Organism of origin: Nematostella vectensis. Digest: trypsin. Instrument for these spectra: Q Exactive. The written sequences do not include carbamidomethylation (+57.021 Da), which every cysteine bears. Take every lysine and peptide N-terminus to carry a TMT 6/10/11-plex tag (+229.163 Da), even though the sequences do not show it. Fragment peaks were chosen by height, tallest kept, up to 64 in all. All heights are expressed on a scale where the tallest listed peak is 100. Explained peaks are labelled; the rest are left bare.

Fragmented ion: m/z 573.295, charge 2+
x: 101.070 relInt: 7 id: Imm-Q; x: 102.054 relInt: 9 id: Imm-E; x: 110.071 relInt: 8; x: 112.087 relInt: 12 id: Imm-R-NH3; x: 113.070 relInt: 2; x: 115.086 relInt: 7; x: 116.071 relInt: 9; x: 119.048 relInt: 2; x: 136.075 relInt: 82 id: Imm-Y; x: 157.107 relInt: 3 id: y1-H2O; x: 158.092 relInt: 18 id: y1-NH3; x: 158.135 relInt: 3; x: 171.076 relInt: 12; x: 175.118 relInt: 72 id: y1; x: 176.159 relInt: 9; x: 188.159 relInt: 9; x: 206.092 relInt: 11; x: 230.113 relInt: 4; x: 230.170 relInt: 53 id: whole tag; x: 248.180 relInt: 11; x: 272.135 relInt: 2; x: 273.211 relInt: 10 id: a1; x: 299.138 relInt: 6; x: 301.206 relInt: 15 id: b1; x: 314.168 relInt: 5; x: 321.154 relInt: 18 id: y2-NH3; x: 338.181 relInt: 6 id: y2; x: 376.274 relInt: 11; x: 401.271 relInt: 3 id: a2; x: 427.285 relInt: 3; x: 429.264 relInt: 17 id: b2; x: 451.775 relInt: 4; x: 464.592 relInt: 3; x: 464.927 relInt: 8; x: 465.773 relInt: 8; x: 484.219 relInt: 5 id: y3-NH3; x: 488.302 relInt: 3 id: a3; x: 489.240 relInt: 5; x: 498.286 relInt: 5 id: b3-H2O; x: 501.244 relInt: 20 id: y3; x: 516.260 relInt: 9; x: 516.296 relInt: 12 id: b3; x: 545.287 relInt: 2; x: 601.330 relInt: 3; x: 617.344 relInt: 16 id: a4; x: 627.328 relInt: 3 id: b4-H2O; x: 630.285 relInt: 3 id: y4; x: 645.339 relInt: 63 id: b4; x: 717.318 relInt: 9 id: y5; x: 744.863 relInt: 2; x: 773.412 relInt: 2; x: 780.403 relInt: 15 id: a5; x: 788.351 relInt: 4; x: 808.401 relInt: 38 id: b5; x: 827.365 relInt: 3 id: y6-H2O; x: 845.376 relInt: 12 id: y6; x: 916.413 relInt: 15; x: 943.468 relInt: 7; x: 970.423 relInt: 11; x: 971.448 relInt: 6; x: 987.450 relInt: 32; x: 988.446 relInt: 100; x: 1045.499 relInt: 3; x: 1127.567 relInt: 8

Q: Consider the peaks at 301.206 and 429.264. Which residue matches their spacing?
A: It works out to 128.058, which fits glutamine (Q) (residue mass 128.059).

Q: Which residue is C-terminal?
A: Arginine, R.

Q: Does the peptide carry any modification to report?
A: None.

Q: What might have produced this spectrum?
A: AQSEYYR
Reliability: 99%

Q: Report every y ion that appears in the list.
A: y1, y2, y3, y4, y5 and y6.

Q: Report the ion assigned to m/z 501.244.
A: m/z 501.244: y3, the last 3 residues (YYR), charge 1+.

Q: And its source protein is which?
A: TBC1 domain family member 8B (NEMVEDRAFT_v1g176889, A7REP1), residues 290 to 296.